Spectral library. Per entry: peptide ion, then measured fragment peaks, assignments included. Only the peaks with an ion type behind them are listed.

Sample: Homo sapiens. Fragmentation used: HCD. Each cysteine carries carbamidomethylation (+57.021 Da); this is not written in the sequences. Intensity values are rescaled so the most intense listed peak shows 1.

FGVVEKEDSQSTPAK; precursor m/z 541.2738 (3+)
120.081; 1.00 (imm. F)
129.102; 0.35 (y1-H2O)
130.087; 0.07 (y1-NH3)
141.102; 0.02 (internal-PA-CO)
147.113; 0.16 (y1)
169.097; 0.02 (internal-PA)
171.150; 0.10 (internal-VV-CO)
177.102; 0.16 (a2)
199.144; 0.05 (internal-VV)
201.123; 0.07 (y2-NH3)
205.097; 0.44 (b2)
218.150; 0.07 (y2)
229.118; 0.03 (internal-VE)
240.133; 0.16 (internal-EK-H2O)
256.165; 0.05 (internal-GVV)
258.146; 0.04 (internal-EK)
297.192; 0.05 (y3-H2O)
304.165; 0.18 (b3)
315.203; 0.53 (y3)
373.172; 0.02 (internal-KED)
416.249; 0.05 (y4)
486.256; 0.02 (y5-NH3)
503.282; 0.13 (y5)
545.772; 0.15 (y10 2+)
546.275; 0.15 (y10 2+ isotope)
601.285; 0.09 (y11-H2O 2+)
610.296; 0.08 (y11 2+)
614.311; 0.02 (y6-NH3)
659.828; 0.12 (y12 2+)
660.328; 0.13 (y12 2+ isotope)
709.363; 0.08 (y13 2+)
718.374; 0.15 (y7)
737.867; 0.11 (y14 2+)
833.399; 0.13 (y8)
944.427; 0.06 (y9-H2O)
945.424; 0.06 (y9-NH3)
962.442; 0.25 (y9)
1090.531; 0.10 (y10)
1219.579; 0.02 (y11)
How sure: firm, 99%

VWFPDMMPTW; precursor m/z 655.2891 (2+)
120.081; 0.11 (imm. F)
159.091; 0.27 (imm. W)
171.112; 0.25 (internal-PT-CO)
181.097; 0.04 (internal-PT-H2O)
187.086; 0.21 (y1-H2O)
199.107; 0.57 (internal-PT)
205.097; 0.51 (y1)
213.086; 0.19 (internal-PD)
229.099; 0.04 (internal-MP)
258.159; 0.40 (a2)
286.154; 1.00 (b2)
288.134; 0.06 (y2-H2O)
306.143; 0.49 (y2)
330.148; 0.06 (internal-MPT)
334.154; 0.05 (internal-WF)
344.126; 0.54 (internal-PDM)
360.154; 0.09 (internal-FPD)
385.186; 0.35 (y3-H2O)
403.196; 0.97 (y3)
433.222; 0.10 (b3)
475.166; 0.30 (internal-PDMM)
491.195; 0.09 (internal-FPDM)
516.227; 0.04 (y4-H2O)
534.237; 0.20 (y4)
627.292; 0.06 (b5-H2O)
673.264; 0.07 (internal-PDMMPT)
748.345; 0.05 (a6)
776.340; 0.18 (b6)
859.349; 0.08 (y7-H2O)
877.359; 0.09 (y7)
907.380; 0.19 (b7)
1006.412; 0.07 (y8-H2O)
1024.419; 0.06 (y8)
How sure: firm, 99%

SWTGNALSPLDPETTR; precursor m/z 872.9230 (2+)
157.133; 0.04 (internal-AL-CO)
175.119; 0.07 (y1)
183.149; 0.05 (internal-PL-CO)
185.092; 0.08 (internal-SP)
185.128; 0.07 (internal-AL)
211.143; 0.05 (internal-PL)
213.087; 0.05 (internal-DP)
243.108; 0.04 (internal-GNA)
246.125; 0.09 (a2)
273.118; 0.07 (internal-TGN)
274.118; 0.12 (b2)
344.155; 0.06 (internal-TGNA)
347.169; 0.07 (a3)
377.214; 0.07 (y3)
529.204; 0.07 (b5-NH3)
599.258; 0.07 (b6-H2O)
603.309; 1.00 (y5)
617.264; 0.06 (b6)
718.334; 0.05 (y6)
928.471; 0.38 (y8)
997.481; 0.12 (y9-H2O)
1015.503; 0.37 (y9)
1128.584; 0.23 (y10)
1199.621; 0.08 (y11)
1313.677; 0.05 (y12)
1370.691; 0.08 (y13)
1471.739; 0.05 (y14)
1472.746; 0.07 (y14 isotope)
How sure: firm, 99%

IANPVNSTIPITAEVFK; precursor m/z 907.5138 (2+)
120.081; 0.09 (imm. F)
129.102; 0.05 (y1-H2O)
130.086; 0.04 (y1-NH3)
147.113; 0.07 (y1)
157.134; 0.05 (a2)
169.134; 0.16 (internal-PV-CO)
185.129; 0.13 (b2)
197.129; 0.10 (internal-PV)
212.103; 0.04 (internal-NP)
294.181; 0.09 (y2)
299.172; 0.15 (b3)
311.171; 0.21 (internal-NPV)
393.250; 0.07 (y3)
396.225; 0.06 (b4)
398.204; 0.10 (internal-PVNS)
467.295; 0.04 (a5)
478.267; 0.05 (b5-NH3)
495.294; 0.05 (b5)
499.252; 0.05 (internal-PVNST)
512.274; 0.13 (internal-PITAE)
522.293; 0.04 (y4)
593.331; 0.07 (y5)
611.341; 0.12 (internal-PITAEV)
694.376; 0.11 (y6)
749.913; 0.05 (y14-NH3 2+)
904.514; 1.00 (y8)
1017.598; 0.17 (y9)
1118.646; 0.15 (y10)
1205.678; 0.22 (y11)
1302.703; 0.06 (y12-NH3)
1319.722; 0.38 (y12)
1418.794; 0.05 (y13)
1515.841; 0.11 (y14)
How sure: good, 90%

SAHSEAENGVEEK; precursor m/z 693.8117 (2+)
110.072; 0.81 (imm. H)
129.103; 0.26 (y1-H2O)
130.087; 0.11 (y1-NH3)
131.082; 0.05 (a2)
147.114; 0.12 (y1)
207.089; 0.09 (internal-HS-H2O)
225.098; 0.32 (internal-HS)
258.146; 0.40 (y2-H2O)
276.157; 0.11 (y2)
278.125; 0.41 (b3-H2O)
296.136; 0.49 (b3)
383.167; 0.11 (b4)
387.187; 0.44 (y3-H2O)
405.202; 0.24 (y3)
494.200; 0.26 (b5-H2O)
561.294; 0.12 (y5)
605.774; 0.71 (y11-H2O 2+)
614.780; 0.88 (y11 2+)
675.331; 0.33 (y6)
684.803; 0.12 (precursor-H2O 2+)
685.310; 0.12 (precursor-NH3 2+)
804.385; 0.11 (y7)
875.415; 0.28 (y8)
883.348; 0.13 (b9)
982.430; 0.08 (b10)
1004.457; 0.41 (y9)
1091.490; 1.00 (y10)
How sure: firm, 99%

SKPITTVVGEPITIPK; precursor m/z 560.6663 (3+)
129.102; 0.54 (y1-H2O)
130.086; 0.06 (y1-NH3)
147.112; 0.12 (y1)
157.097; 0.13 (b3 2+)
159.076; 0.06 (internal-GE-CO)
173.128; 0.09 (internal-TV-CO)
183.148; 0.58 (internal-PI-CO)
187.070; 0.19 (internal-GE)
198.123; 0.08 (b2-H2O)
201.122; 0.06 (internal-TV)
211.143; 0.32 (internal-PI)
215.138; 0.07 (internal-IT)
216.133; 0.18 (b2)
226.154; 0.19 (y2-H2O)
244.164; 0.88 (y2)
286.138; 0.10 (internal-VGE)
294.180; 0.59 (internal-PIT-H2O)
305.679; 0.07 (b6-H2O 2+)
312.190; 0.50 (internal-PIT)
334.719; 0.53 (y6 2+)
355.215; 0.06 (b7-H2O 2+)
357.248; 0.09 (y3)
413.237; 0.11 (internal-PITT)
425.274; 0.19 (internal-PITI)
458.296; 0.27 (y4)
512.306; 0.16 (internal-PITTV)
527.317; 0.06 (b5)
571.380; 0.13 (y5)
610.353; 0.32 (b6-H2O)
628.364; 0.26 (b6)
668.431; 1.00 (y6)
709.420; 0.16 (b7-H2O)
727.431; 0.43 (b7)
797.471; 0.07 (y7)
854.494; 0.52 (y8)
953.560; 0.13 (y9)
How sure: firm, 99%